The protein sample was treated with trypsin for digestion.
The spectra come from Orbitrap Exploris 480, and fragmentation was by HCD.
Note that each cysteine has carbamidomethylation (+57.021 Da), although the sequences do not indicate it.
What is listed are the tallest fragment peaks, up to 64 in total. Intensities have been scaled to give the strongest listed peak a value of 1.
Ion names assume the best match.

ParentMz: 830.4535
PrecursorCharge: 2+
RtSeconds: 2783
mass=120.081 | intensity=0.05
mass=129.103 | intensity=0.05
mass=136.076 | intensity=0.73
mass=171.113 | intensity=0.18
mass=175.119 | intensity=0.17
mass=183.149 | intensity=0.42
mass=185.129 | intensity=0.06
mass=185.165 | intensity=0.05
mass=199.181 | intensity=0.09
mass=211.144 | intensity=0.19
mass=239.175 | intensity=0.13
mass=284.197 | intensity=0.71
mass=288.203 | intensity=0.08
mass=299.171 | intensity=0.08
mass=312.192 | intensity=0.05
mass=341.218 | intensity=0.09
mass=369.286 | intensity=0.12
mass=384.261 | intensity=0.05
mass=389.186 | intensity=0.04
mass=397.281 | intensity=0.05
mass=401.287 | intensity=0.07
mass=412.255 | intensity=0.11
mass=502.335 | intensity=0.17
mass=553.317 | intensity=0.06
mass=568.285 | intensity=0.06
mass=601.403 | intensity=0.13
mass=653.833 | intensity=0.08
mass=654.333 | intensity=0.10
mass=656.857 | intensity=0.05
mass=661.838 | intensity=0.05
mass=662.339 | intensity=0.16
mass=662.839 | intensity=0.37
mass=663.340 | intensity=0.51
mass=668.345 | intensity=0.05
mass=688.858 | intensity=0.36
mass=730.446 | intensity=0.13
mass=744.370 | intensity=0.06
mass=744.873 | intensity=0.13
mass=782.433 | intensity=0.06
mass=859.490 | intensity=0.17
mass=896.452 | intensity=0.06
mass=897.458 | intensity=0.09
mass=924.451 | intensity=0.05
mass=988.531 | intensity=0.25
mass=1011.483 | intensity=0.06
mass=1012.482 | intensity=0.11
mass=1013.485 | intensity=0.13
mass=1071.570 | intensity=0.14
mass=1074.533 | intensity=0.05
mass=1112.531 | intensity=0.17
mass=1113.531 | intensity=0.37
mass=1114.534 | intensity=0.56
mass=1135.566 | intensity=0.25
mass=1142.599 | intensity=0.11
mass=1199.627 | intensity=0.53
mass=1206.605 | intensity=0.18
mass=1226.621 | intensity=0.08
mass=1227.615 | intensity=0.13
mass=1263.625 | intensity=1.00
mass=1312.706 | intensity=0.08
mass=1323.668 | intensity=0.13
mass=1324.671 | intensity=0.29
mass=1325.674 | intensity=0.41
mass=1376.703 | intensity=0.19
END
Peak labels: 175.119 y1, 288.203 y2, 401.287 y3, 502.335 y4, 601.403 y5, 730.446 y6, 859.490 y7, 988.531 y8, 1135.566 y9, 568.285 y9++, 1206.605 y10, 1263.625 y11, 1376.703 y12, 688.858 y12++, 171.113 b2, 284.197 b3, 397.281 b4, 384.261 y3-NH3, 1071.570 y9-CH4SO, 1142.599 y10-CH4SO, 1199.627 y11-CH4SO, 1312.706 y12-CH4SO, 656.857 y12-CH4SO++, 369.286 a4, 341.218 internal GIIG, 389.186 internal IGAM(+15.99)
Candidates, best first:
  IGIIGAM(+15.99)EEEVTLLR (99%)
Mods: oxidation on M7
Molecular formula: C72H126N18O24S
Theoretical neutral mass: 1658.8913 Da
Error: +0.7 ppm
Matched intensity: 46%
Bonds covered: 13 of 14
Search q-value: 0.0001
Observed mass: 1658.892 Da
Stretches of unproven order: I1-G2